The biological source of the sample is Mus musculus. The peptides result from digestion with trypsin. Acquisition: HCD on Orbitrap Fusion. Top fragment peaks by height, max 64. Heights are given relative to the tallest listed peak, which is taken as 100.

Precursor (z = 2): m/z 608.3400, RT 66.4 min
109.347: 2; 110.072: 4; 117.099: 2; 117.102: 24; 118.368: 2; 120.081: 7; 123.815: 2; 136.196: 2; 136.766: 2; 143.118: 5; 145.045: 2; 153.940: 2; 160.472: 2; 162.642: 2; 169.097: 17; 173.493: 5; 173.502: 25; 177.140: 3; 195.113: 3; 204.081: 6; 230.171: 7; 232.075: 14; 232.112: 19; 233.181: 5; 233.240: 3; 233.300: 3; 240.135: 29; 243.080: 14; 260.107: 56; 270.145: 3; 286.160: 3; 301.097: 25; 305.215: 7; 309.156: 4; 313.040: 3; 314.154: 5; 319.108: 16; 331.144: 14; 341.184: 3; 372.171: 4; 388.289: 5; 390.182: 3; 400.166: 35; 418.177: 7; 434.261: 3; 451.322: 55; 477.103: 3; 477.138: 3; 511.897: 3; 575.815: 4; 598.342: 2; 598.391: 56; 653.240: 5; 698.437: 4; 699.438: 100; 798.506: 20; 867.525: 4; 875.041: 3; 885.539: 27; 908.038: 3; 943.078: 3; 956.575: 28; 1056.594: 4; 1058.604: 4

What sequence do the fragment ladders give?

In neutral form, the 2+ precursor at m/z 608.3400 has a mass of 1214.665 Da.

y series | from C-terminus | start H2O + H+ (19.018):
y1 451.322: +432.304 = K(+304.21)
y2 598.391: +147.069 = F
y3 699.438: +101.047 = T
y4 798.506: +99.068 = V
y5 885.539: +87.033 = S
y6 956.575: +71.036 = A
Whole peptide (MH+) minus the last y ion: 259.10 = possibly C(+57.02) + V, or M + Q

b fragments, read from the N-terminus, starting with one proton (1.007):
b2 260.107: +259.100 = possibly C(+57.02) + V, or M + Q
b3 331.144: +71.037 = A
b4 418.177: +87.033 = S

Combined: [259.100 Da]ASVTFK(+304.21). These steps give only the mass of each gap.

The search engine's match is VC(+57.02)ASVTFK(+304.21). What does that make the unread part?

VC(+57.02) accounts for the 259.100 gap (calc. 259.099).
Whole peptide: calculated 1214.665 Da, measured 1214.665.

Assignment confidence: 99%
Peak labels:
- 120.081: Imm-F
- 204.081: C(+57.02)A-CO internal
- 232.075: C(+57.02)A internal
- 232.112: a2
- 260.107: b2
- 301.097: C(+57.02)AS-H2O internal
- 305.215: intact tag
- 319.108: C(+57.02)AS internal
- 331.144: b3
- 390.182: a4
- 400.166: b4-H2O
- 418.177: b4
- 451.322: y1
- 598.391: y2
- 699.438: y3
- 798.506: y4
- 867.525: y5-H2O
- 885.539: y5
- 956.575: y6